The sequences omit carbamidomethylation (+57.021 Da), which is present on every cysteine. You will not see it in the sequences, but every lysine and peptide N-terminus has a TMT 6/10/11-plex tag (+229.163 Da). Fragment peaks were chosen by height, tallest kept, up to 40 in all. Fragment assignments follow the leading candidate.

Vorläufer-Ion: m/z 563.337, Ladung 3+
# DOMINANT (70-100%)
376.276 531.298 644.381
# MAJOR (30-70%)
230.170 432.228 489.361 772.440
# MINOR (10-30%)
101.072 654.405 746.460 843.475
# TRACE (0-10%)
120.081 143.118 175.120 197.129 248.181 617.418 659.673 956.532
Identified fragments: {"y1+": 376.276, "y2+": 489.361, "y3+": 617.418, "y4+": 746.460, "b2+": 432.228, "b3+": 531.298, "b4+": 644.381, "b5+": 772.440, "b6+": 843.475, "Q immonium": 101.072, "whole tag": 230.170}
Candidate: SDVLQAVEQIK
How sure: 0.99
Modifications: only the fixed ones; Calculated mass: 1686.9922 Da; Bonds covered: 9 of 10; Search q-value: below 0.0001; Source protein: Peroxiredoxin-like 2A (selenou1b, A0A8M1NBG2); Location: 199-209; Protein's organism: Danio rerio; Neutral mass: 1686.989 Da

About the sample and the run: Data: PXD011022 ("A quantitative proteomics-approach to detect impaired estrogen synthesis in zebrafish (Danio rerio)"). The sample was prepared from Danio rerio. Digestion of the proteins employed trypsin. Instrument used: Q Exactive.